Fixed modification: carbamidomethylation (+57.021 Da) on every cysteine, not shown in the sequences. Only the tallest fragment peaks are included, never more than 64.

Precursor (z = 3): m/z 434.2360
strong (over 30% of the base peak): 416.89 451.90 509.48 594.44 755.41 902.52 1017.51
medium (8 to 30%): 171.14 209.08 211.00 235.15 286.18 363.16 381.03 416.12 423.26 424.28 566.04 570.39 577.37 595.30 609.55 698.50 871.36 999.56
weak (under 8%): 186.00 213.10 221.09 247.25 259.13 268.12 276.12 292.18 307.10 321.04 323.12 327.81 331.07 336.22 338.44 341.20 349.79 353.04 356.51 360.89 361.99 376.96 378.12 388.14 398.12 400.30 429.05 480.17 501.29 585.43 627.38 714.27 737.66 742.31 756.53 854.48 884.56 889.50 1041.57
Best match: LGIDFGKFFEK (firm)
Modifications: none
Monoisotopic mass: 1299.6863 Da
Precursor error: -0.1 ppm
Backbone bonds with an ion: 9 of 10
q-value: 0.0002
Measured neutral mass: 1299.686 Da
Marked peaks: 171.14 is b2, 259.13 is y2-NH3, 276.12 is y2, 349.79 is y5²⁺, 423.26 is y3, 451.90 is y7²⁺, 509.48 is y8²⁺, 566.04 is y9²⁺, 570.39 is y4, 594.44 is y10²⁺, 698.50 is y5, 755.41 is y6, 756.53 is y6+i, 902.52 is y7, 999.56 is y8-H2O, 1017.51 is y8

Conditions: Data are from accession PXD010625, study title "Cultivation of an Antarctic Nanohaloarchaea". Recorded for this sample: run type: fraction series; organism: Candidatus Nanohaloarchaeum antarcticus with Halorubrum lacusprofundi (enrichment co-culture); material: cells (whole cell protein extract); extract: SDS-PAGE gel slice, in-gel trypsin digest; fraction: gel slice 95-175 kDa. The protease used was trypsin. Tandem mass spectra were obtained on Orbitrap Fusion Lumos. Fragment masses are of low resolution, good to about 0.5 m/z.